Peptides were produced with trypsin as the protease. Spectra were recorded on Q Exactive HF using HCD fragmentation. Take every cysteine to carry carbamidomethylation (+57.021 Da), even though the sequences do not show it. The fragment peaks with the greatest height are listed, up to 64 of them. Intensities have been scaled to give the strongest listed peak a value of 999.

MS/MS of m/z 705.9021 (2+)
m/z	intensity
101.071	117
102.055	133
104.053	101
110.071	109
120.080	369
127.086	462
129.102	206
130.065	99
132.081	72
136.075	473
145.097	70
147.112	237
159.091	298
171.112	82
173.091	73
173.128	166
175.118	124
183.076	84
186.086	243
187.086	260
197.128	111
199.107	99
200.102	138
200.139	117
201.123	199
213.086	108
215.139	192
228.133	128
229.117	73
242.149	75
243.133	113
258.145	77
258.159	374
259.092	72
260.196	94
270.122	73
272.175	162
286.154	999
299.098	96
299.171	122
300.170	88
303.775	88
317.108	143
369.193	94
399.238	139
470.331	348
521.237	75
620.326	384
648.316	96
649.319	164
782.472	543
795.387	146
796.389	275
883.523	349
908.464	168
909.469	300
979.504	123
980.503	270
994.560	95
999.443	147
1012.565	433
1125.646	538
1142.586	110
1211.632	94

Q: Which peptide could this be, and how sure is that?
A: VWIETPTNPLLK, probability 99%

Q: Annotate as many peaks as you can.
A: b2 286.154 | y7 782.472 | y10 1125.646 | y9 1012.565 | a2 258.159 | y8 883.523 | y4 470.331 | W immonium 159.091 | y1 147.112 | y1-18 129.102 | b3 399.238 | E immonium 102.055 | y9-18 994.560 | y2 260.196

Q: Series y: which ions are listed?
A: y1, y2, y4, y7, y8, y9 and y10.